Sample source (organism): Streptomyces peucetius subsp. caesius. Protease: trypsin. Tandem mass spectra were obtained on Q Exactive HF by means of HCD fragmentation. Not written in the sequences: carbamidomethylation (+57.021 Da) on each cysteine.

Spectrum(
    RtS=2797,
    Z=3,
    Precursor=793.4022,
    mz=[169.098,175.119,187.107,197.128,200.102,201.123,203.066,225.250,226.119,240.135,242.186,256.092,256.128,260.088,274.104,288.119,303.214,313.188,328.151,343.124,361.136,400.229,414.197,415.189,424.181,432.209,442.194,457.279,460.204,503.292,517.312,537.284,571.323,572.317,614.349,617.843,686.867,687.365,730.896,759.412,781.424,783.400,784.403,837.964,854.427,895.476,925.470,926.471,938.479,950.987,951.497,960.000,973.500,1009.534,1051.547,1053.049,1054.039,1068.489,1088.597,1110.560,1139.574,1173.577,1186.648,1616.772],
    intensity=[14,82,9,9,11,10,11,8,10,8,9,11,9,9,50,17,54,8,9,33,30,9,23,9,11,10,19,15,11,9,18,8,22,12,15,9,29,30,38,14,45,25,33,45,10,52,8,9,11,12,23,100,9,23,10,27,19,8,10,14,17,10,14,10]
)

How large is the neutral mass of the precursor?
Subtract 1.00728 from the m/z and multiply the result by 3: 2377.185 Da.

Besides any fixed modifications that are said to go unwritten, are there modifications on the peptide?
No modification to report.

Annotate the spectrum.
175.12 [y1 +R]; 303.21 [y2 +K]; 503.29 [y4 +AE]; 617.84 [y10^2]; 730.90 [y12^2 +PE]; 781.42 [y13^2 +T]; 837.96 [y14^2 +I]; 895.48 [y15^2 +D]; 960.00 [y16^2 +E]; 1009.53 [y17^2 +V]; 1053.05 [y18^2 +S]; 1110.56 [y19^2 +D]; 274.10 [b3 +TGD]; 361.14 [b4 +S]; 460.20 [b5 +V]; 950.99 [y16-H2O^2]; 256.09 [b3-H2O]; 343.12 [b4-H2O]; 442.19 [b5-H2O]; 432.21 [a5]; 169.10 [int SV-H2O]; 187.11 [int SV]; 203.07 [int DS]; 260.09 [int GDS]; 328.15 [int TPE]; 951.50 [y16-H2O^2 13C]

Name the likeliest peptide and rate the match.
  TGDSVEDITPERGYELLAEKR 99%

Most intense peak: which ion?
Identity of m/z 960.000: y16^2 - the last 16 residues (EDITPERGYELLAEKR), charge 2+.

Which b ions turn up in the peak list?
b3, b4 and b5.